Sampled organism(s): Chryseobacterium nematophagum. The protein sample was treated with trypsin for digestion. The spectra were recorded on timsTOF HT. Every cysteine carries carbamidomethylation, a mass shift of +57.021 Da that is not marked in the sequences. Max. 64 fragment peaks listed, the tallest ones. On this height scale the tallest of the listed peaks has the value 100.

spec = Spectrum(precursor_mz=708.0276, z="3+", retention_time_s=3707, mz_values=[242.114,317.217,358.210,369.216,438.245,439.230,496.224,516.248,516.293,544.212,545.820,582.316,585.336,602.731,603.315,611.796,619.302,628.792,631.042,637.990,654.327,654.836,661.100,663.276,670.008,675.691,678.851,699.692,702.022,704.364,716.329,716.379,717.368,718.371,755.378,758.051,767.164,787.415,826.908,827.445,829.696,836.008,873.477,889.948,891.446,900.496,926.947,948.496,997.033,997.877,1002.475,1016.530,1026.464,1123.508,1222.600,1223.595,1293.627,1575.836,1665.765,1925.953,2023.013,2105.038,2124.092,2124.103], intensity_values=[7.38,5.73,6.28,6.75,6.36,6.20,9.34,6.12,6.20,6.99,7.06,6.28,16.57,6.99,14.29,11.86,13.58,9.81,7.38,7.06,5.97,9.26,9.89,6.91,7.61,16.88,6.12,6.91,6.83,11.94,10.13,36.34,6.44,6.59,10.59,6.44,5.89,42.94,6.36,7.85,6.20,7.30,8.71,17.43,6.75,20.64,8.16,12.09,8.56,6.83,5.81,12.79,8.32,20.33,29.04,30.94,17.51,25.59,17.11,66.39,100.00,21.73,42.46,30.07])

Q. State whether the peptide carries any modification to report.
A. No, none to report.

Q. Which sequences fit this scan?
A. VPFLDKEFMDIAMNLNPK (prob. 0.99)

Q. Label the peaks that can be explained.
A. 358.210 = y3; 439.230 = internal-NLNP; 585.336 = y5; 611.796 = b10^2+; 702.022 = p-H2O^3+; 716.379 = y6; 787.415 = y7; 889.948 = y15^2+; 900.496 = y8; 1222.600 = b10; 1223.595 = b10 M+1; 1293.627 = y11; 1925.953 = y16; 2023.013 = y17

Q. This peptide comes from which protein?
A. asparagine synthase (glutamine-hydrolyzing) (D1632_15275, A0A3M7L844), residues 402 to 419 (not unique: other genes encoding it, 1).

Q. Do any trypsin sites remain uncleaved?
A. The enzyme failed to cut after K6, giving a count of 1.

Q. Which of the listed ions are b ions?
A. b10.